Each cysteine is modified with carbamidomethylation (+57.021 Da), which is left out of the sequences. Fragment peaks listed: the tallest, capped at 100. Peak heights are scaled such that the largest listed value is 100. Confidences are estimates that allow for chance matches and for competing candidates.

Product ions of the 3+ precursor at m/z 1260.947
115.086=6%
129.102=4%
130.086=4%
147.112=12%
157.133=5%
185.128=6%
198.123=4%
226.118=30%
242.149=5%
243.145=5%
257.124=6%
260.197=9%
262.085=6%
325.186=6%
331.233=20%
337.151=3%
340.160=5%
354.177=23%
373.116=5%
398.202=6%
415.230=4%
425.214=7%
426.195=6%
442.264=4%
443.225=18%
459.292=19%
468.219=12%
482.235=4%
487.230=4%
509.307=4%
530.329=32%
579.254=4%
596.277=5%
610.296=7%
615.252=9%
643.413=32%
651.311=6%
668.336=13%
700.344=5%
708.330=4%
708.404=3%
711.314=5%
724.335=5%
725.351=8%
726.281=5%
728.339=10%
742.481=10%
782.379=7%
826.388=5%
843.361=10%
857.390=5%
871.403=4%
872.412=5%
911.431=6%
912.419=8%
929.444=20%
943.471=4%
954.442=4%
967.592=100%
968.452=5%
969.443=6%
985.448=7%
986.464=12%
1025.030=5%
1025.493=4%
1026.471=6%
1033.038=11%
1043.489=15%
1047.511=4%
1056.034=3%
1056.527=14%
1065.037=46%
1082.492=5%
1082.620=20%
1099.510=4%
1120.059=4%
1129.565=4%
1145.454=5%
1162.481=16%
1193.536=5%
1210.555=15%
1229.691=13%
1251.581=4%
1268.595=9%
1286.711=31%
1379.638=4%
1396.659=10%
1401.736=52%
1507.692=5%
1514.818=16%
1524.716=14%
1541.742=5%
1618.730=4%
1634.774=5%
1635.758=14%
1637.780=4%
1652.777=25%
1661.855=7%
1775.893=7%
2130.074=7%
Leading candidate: LAGSNPQGGFGGPQQQQPQQNM(ox)LN(deam)GFDPQVLAQALK (0.99)
Formula: C163H254N48O54S; Calculated mass: 3779.8326 Da; Share of listed intensity explained: 82%; Bond coverage: 28 of 35; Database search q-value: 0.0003
Fragment annotation:
mz,ion
129.102,y1-H2O
130.086,y1-NH3
147.112,y1
157.133,a2
185.128,b2
198.123,internal-PQ-CO
226.118,internal-PQ
242.149,b3
257.124,internal-QQ
260.197,y2
262.085,internal-NM(ox)
325.186,internal-PQV
331.233,y3
340.160,internal-NPQ
354.177,internal-PQQ
415.230,a5
425.214,b5-H2O
426.195,b5-NH3
442.264,y4-NH3
443.225,b5
459.292,y4
468.219,internal-PQQN
482.235,internal-PQQQ
487.230,internal-PQGGF
509.307,internal-PQVLA
530.329,y5
610.296,internal-PQQQQ
615.252,internal-PQQNM(ox)
643.413,y6
651.311,b7-NH3
668.336,b7
708.330,b8-NH3
725.351,b8
728.339,internal-PQQNM(ox)L
742.481,y7
782.379,b9
911.431,b10-H2O
912.419,b10-NH3
929.444,b10
943.471,y17-H2O^2+
967.592,y9
968.452,b11-H2O
969.443,b11-NH3
986.464,b11
1026.471,b12-NH3
1033.038,y19-CH4SO^2+
1043.489,b12
1056.034,y19-H2O^2+
1056.527,y19-NH3^2+
1065.037,y19^2+
1082.620,y10
1120.059,y20-H2O^2+
1229.691,y11
1251.581,b14-NH3
1268.595,b14
1286.711,y12
1379.638,b15-NH3
1396.659,b15
1401.736,y13
1507.692,b16-NH3
1514.818,y14
1524.716,b16
1634.774,b17-H2O
1635.758,b17-NH3
1652.777,b17
1661.855,y15
1775.893,y16

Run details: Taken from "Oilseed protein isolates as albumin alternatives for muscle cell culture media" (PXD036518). Recorded for this sample: organism: Brassica napus; material: rapeseed protein isolate; extract: alkaline extraction, acid precipitation, soluble at pH 7.2, ultrafiltration 3 kDa. Protease used: trypsin. Spectra from Orbitrap Exploris 480, fragmentation method HCD.